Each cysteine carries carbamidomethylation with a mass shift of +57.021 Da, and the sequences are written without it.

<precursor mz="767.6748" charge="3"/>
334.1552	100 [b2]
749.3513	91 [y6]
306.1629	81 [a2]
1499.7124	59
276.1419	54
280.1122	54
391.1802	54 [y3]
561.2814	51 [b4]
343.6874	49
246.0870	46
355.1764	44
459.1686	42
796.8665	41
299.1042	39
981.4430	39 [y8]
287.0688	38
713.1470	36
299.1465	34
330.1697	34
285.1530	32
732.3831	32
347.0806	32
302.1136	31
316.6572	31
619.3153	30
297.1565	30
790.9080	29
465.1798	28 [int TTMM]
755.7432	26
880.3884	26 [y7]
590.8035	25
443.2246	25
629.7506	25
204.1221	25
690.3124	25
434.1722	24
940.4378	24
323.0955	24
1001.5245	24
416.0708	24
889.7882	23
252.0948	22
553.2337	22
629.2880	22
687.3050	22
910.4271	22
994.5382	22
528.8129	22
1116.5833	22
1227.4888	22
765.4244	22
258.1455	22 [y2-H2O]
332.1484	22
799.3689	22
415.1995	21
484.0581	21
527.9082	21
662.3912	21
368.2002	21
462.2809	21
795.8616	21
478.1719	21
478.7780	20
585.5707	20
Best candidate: FWLNGLEDDETTMMNIDEK
Confidence: probable, 90%
Competing matches: none
PTMs: none | Theoretical neutral mass: 2299.9977 Da | Source protein: Protein MSS18 (MSS18, P08593) | Order taken from the database: F1-W2, L3-N4, G5-T11, M14-I16, D17-K19

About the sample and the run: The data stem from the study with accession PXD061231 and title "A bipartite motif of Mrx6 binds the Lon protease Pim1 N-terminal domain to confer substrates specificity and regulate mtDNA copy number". Organism(s): Saccharomyces cerevisiae. The sample: material: mitochondria. Digestion protease: trypsin. Instrument for these spectra: impact II. Processing: isotope clusters collapsed and converted to charge 1; other peaks left as measured.